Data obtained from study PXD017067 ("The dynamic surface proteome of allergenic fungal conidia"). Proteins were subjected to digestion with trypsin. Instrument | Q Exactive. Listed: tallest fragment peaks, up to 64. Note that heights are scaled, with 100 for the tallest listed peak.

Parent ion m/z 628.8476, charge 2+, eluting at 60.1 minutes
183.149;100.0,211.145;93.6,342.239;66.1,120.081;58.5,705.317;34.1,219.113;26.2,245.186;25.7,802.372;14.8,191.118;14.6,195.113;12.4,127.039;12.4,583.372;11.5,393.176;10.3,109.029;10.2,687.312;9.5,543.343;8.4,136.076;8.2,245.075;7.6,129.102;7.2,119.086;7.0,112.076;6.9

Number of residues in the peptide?
The peptide has 11 residues.

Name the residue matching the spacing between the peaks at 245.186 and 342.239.
With a residue mass of 97.053, proline (P) matches the gap of 97.053.

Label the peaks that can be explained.
245.19 is y2, 342.24 is y3, 219.11 is b2, 705.32 is b6, 802.37 is b7, 687.31 is b6-H2O, 393.18 is b7-NH3++, 191.12 is a2, 183.15 is internal PI-CO, 211.15 is internal PI, 245.08 is internal DE, 120.08 is imm(F)

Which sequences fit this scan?
FADEKNPIPLL
Confidence: 0.99

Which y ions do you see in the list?
y2 and y3.

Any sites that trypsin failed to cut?
1: after K5.

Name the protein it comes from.
Exo-beta-1,3-glucanase Exg0 (AFUA_1G14450, E9R226, Aspergillus fumigatus), residues 650 to 660.